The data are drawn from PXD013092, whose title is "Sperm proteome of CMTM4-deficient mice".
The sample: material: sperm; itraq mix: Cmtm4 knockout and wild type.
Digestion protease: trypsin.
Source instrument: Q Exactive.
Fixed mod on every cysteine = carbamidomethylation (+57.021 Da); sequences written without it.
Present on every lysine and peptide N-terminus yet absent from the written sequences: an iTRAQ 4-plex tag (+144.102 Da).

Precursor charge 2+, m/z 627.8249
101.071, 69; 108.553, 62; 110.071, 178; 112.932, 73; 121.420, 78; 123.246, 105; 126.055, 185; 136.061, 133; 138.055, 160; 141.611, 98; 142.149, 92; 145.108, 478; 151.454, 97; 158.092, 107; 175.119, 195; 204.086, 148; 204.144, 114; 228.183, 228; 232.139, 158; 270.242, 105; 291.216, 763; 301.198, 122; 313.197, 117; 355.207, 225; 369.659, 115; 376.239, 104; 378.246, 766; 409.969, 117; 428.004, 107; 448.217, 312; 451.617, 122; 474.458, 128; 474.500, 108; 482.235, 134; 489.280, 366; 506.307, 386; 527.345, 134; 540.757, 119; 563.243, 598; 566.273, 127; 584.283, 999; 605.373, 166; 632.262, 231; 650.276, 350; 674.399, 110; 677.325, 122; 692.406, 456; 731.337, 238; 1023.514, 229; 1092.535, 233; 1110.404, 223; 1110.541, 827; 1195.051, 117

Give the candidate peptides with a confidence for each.
SSEDSVQSK, firm, 99%

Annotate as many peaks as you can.
101.071 (Q immonium); 145.108 (whole tag); 204.144 (a1); 232.139 (b1); 291.216 (y1); 378.246 (y2); 448.217 (b3); 489.280 (y3-NH3); 506.307 (y3); 563.243 (b4); 605.373 (y4); 632.262 (b5-H2O); 650.276 (b5); 674.399 (y5-H2O); 692.406 (y5); 731.337 (b6-H2O); 1023.514 (y8)

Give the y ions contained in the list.
y1, y2, y3, y4, y5 and y8.